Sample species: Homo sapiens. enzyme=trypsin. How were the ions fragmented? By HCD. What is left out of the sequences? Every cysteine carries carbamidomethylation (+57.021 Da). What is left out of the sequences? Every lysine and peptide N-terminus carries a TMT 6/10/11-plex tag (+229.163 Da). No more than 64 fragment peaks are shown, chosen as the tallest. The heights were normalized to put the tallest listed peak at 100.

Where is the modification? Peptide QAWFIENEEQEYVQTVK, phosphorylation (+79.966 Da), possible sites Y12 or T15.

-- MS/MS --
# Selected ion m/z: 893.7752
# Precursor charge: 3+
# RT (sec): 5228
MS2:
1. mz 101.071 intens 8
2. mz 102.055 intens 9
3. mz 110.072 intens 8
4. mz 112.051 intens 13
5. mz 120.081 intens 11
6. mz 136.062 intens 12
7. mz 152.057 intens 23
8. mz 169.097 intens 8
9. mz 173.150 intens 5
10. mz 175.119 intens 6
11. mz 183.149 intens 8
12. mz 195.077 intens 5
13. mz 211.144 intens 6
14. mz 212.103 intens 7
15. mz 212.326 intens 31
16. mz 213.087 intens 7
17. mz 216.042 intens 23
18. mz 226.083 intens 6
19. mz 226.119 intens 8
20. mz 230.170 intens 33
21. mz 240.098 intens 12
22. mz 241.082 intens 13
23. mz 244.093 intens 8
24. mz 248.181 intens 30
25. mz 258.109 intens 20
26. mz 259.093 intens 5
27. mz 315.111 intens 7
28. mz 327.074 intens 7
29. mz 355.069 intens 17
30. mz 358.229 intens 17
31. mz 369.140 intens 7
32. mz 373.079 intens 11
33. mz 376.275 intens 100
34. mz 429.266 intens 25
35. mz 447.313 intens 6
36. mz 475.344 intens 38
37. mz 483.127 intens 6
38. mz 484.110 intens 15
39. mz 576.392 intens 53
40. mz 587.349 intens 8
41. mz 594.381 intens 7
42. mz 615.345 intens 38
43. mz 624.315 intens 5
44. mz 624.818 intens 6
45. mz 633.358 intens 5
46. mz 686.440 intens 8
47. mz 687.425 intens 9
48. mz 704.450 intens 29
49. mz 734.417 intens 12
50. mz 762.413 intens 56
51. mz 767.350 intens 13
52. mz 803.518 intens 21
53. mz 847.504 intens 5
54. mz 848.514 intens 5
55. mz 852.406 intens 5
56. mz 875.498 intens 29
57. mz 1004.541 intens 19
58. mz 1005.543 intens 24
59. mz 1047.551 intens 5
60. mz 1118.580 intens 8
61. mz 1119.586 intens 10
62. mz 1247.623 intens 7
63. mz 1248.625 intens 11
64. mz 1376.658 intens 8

The peptide is QAWFIENEEQEY(ph)VQTVK, with the modification on Y12. Y12, not T15, is consistent with y3 at 576.392, y4 at 704.450 and y5 at 803.518.

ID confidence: 99%
Ion assignments:
  101.071 imm(Q)
  102.055 imm(E)
  120.081 imm(F)
  216.042 imm(Y(ph))
  226.083 internal-EN-H2O
  230.170 tag ion
  240.098 internal-EQ-H2O
  241.082 internal-EE-H2O
  244.093 internal-EN
  258.109 internal-EQ
  259.093 internal-EE
  355.069 internal-EY(ph)-H2O
  358.229 b1
  373.079 internal-EY(ph)
  376.275 y1
  429.266 b2
  475.344 y2
  576.392 y3
  587.349 a3
  615.345 b3
  686.440 y4-H2O
  687.425 y4-NH3
  704.450 y4
  734.417 a4
  762.413 b4
  803.518 y5
  847.504 a5
  848.514 a5 13C
  875.498 b5
  1004.541 b6
  1118.580 b7
  1119.586 b7 13C
  1247.623 b8
  1376.658 b9